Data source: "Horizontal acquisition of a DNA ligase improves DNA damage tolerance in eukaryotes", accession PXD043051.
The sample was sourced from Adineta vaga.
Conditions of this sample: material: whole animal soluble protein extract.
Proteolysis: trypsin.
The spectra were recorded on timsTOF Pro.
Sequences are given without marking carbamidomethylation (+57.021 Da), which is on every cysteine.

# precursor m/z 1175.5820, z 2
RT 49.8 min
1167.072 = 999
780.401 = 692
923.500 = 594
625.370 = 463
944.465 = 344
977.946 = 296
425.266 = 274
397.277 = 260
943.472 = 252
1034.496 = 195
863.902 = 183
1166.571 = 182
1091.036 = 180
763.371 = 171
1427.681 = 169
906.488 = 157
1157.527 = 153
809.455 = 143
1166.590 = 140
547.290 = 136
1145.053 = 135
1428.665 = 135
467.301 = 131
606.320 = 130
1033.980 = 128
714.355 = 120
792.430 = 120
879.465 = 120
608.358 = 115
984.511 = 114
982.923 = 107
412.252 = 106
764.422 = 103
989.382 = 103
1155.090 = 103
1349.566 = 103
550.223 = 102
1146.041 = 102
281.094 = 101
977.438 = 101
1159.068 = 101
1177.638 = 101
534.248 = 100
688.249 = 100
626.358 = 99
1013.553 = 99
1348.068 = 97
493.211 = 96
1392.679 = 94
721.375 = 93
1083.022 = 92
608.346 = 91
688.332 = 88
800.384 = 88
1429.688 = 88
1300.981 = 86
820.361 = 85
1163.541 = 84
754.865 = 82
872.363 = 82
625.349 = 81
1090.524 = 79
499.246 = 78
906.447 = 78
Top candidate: AVLINNPSNPCGAVYPEEHLR
Confidence: 0.90
Modified residues: only the fixed ones | Chemical formula: C102H160N30O32S | Theoretical neutral mass: 2349.1536 Da | Precursor mass error: -1.8 ppm | Bonds covered: 9 of 20 | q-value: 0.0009 | Neutral mass: 2349.149 Da | Order taken from the database: A1-V2, P7-S8, P10-V14, P16-E18, H19-R21
Assigned peaks:
397.277: b(4)
425.266: y(3)
608.346: b(6)-NH3
625.370: b(6)
763.371: y(6)-NH3
780.401: y(6)
792.430: b(8)-NH3
809.455: b(8)
923.500: b(9)
943.472: y(7)
977.438: y(17)^2
1033.980: y(18)^2
1090.524: y(19)^2
1163.541: b(11)-NH3
1166.571: precursor-H2O^2
1167.072: precursor-NH3^2
1427.681: y(12)